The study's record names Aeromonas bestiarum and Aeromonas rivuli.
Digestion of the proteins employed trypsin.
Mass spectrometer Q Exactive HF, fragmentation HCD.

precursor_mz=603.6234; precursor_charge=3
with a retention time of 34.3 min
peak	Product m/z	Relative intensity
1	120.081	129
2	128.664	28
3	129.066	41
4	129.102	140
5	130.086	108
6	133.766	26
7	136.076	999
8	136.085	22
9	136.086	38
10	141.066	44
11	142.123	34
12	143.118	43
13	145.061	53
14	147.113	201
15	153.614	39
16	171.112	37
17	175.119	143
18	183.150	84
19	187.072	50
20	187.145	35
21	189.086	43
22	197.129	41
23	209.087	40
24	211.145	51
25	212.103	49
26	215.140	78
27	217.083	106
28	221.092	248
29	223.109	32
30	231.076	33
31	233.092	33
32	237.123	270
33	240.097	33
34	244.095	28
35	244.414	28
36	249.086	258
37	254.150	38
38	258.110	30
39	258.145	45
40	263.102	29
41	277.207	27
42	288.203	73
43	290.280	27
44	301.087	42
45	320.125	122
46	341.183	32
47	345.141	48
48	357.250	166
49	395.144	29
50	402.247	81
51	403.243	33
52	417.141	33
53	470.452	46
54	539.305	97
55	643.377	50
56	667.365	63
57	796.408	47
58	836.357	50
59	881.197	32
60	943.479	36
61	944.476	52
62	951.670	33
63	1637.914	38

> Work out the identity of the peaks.
175.119: y1 +R, 288.203: y2 +L, 402.247: y3 +N, 539.305: y4 +H, 667.365: y5 +Q, 796.408: y6 +E, 943.479: y7 +F, 145.061: b2 +SG, 258.145: b3 +I, 341.183: b4-H2O, 345.141: internal SEQ, 120.081: imm F, 136.076: imm Y

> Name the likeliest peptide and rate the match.
SGITYSEQFEQHNLR - 99%

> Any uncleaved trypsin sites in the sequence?
No missed cleavages.

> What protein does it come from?
3-oxoacyl-[acyl-carrier-protein] synthase 1 (fabB, A0A6S5C9J2, Aeromonas veronii), residues 31 to 45 (not unique: other genes encoding it, 3).

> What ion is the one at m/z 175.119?
The ion observed at m/z 175.119 is y1. It represents the last residue (R), charge 1+.

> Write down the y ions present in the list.
y1, y2, y3, y4, y5, y6 and y7.